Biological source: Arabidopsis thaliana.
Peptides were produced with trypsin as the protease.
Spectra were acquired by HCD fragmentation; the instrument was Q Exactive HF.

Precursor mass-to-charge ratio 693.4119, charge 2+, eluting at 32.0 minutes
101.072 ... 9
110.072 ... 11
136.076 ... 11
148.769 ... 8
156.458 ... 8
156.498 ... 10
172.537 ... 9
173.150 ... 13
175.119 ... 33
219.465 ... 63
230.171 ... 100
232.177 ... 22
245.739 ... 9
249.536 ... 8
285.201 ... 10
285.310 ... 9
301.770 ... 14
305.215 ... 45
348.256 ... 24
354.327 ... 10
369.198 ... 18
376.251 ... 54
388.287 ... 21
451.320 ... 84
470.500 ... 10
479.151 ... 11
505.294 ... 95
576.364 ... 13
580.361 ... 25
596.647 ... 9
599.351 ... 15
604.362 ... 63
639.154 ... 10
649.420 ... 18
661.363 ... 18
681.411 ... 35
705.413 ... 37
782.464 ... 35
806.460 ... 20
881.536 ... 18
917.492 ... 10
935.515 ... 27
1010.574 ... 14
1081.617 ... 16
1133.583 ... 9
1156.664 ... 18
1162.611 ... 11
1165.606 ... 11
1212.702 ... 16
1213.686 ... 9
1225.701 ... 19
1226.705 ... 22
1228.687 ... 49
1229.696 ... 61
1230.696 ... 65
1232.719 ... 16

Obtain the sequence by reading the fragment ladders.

Precursor record: m/z 693.4119 | charge 2+ | neutral mass 1384.809 Da.

The y ions, taken from the C-terminus, build up from water plus a proton (19.018):
y1 451.320: +432.302 = K(+304.21)
y2 580.361: +129.041 = E
y3 681.411: +101.050 = T
y4 782.464: +101.053 = T
y5 881.536: +99.072 = V
y6 1010.574: +129.038 = E
From the final y ion to the full peptide (MH+): 375.24 = A with the terminal +304.21

b series, N-terminal residue first, counted from a proton (1.007):
b1 376.251: +375.244 = A with the terminal +304.21
b2 505.294: +129.043 = E
b3 604.362: +99.068 = V
b4 705.413: +101.051 = T
b5 806.460: +101.047 = T
b6 935.515: +129.055 = E
Last b -> MH+ - H2O (whole peptide): 432.29 = K(+304.21)

Peptide matched to the spectrum: (tmtpro)-AEVTTEK(tmtpro), computed mass 1384.806 Da.

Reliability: 99%
Interpreted peaks: 505.294 [b2]; 451.320 [y1]; 604.362 [b3]; 376.251 [b1]; 305.215 [whole tag]; 705.413 [b4]; 782.464 [y4]; 681.411 [y3]; 935.515 [b6]; 580.361 [y2]; 348.256 [a1]; 806.460 [b5]; 881.536 [y5]; 1010.574 [y6]; 576.364 [a3]; 917.492 [b6-H2O]